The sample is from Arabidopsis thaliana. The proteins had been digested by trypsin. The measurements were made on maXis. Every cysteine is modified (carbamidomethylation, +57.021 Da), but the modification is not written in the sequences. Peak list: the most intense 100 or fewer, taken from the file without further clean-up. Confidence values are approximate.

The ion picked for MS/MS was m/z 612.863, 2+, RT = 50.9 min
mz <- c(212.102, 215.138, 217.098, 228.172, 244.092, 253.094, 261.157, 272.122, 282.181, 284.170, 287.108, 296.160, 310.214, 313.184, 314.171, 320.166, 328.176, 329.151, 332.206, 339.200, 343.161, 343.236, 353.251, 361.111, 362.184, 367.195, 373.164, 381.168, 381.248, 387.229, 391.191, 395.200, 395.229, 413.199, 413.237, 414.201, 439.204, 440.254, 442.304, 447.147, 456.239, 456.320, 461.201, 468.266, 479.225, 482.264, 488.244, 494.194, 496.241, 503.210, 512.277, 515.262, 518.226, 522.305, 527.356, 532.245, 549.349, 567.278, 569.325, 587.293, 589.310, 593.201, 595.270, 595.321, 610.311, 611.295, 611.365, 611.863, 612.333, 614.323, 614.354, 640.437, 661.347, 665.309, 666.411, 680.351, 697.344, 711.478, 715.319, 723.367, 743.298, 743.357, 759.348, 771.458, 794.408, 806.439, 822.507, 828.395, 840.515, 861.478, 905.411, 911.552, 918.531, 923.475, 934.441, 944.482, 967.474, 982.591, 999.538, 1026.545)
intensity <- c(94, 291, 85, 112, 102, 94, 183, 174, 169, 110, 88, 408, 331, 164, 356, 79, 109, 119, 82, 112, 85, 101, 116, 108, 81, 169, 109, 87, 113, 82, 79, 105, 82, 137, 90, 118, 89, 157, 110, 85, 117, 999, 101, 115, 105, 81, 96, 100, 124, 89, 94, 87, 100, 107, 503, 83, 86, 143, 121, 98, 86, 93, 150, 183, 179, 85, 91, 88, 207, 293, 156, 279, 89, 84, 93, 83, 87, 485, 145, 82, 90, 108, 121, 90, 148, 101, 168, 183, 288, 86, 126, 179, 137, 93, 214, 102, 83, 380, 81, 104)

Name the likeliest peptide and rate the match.
- ELAAEALAPLVK (prob. 0.99)

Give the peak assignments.
y4 at 456.320; y5 at 527.356; y7 at 711.478; b3-H2O at 296.160; y10 at 982.591; b3 at 314.171; internal PLV at 310.214; a2 at 215.138; y8 at 840.515; y6 at 640.437; y9 at 911.552; internal AAE at 272.122; internal LAP at 282.181; b4-H2O at 367.195; y8-H2O at 822.507; b6-H2O at 567.278; b5-H2O at 496.241; internal APLV at 381.248; y2-H2O at 228.172; internal AAEA at 343.161; b7-H2O at 680.351